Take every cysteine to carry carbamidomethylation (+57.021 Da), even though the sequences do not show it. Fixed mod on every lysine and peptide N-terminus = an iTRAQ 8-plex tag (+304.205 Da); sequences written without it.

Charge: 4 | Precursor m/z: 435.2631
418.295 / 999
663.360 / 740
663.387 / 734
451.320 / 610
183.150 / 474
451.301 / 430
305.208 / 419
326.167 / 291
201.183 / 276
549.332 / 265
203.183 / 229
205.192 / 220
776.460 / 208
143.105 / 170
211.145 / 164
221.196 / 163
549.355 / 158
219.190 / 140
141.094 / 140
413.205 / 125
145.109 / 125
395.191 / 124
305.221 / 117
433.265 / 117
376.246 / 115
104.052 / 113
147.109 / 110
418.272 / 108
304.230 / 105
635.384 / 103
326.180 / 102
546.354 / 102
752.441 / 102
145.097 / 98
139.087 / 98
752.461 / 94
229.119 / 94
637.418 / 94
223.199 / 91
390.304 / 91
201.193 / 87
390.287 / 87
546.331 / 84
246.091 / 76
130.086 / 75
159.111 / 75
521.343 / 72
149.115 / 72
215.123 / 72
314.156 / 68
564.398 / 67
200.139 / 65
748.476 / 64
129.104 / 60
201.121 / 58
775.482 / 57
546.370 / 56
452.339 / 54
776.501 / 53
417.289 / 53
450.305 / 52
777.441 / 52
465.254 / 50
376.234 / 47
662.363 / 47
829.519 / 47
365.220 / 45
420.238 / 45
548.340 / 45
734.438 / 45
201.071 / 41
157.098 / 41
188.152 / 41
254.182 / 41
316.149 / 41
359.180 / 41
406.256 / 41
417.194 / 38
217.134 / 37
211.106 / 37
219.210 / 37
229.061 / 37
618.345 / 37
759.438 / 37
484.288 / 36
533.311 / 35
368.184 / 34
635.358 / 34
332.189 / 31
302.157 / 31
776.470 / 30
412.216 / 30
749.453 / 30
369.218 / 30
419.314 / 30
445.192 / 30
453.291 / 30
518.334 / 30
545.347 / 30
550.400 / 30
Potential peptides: {"LMNLPLDSVK": "high, 99%"}
Mods: only the fixed ones; Chemical formula: C64[13C]14H136N18[15N]2O21S; Calculated mass: 1737.0320 Da; Precursor mass error: -5.0 ppm; Intensity explained: 33%; Bond coverage: 8 of 9; Measured neutral mass: 1737.023 Da; Residues the ladder does not order: S8-V9
Peaks accounted for: imm. M 104.052, LDS internal 316.149, PLD internal 326.167, a1+ 390.304, b1+ 418.295, y5++ 433.265, y1+ 451.320, a2+ 521.343, b2+ 549.332, a3+ 635.384, y3+ 637.418, b3+ 663.387, y4-H2O+ 734.438, y4+ 752.441, b4-NH3+ 759.438, b4+ 776.460

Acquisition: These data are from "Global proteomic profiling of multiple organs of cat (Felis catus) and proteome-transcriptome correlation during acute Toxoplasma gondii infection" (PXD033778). The material is from Felis catus. Recorded for this sample: time: 7 days post-infection. Digestion enzyme: trypsin. Note that the instrument was TripleTOF 5600.